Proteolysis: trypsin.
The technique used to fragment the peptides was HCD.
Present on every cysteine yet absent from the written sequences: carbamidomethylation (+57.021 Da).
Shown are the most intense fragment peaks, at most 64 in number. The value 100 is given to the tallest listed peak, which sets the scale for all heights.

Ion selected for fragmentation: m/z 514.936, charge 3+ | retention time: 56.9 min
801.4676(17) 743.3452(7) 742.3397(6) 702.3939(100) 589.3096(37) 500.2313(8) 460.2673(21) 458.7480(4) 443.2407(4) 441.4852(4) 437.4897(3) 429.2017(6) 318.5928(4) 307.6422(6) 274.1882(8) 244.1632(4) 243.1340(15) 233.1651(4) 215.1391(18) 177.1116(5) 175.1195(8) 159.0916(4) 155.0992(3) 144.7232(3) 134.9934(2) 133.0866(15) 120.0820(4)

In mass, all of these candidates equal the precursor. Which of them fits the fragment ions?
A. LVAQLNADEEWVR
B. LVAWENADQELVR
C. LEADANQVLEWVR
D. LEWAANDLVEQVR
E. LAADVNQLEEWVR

Candidate C: LEADANQVLEWVR. Number of matched b and y ions: 4 for A, 2 for B, 10 for C, 3 for D and 4 for E.

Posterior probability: 99%
Fragment ions:
- y1, 175.1195
- y2, 274.1882
- y3, 460.2673
- y4, 589.3096
- y5, 702.3939
- y6, 801.4676
- b2, 243.1340
- b4, 429.2017
- b5, 500.2313
- b7, 742.3397
- y3-NH3, 443.2407
- a2, 215.1391
- imm. W, 159.0916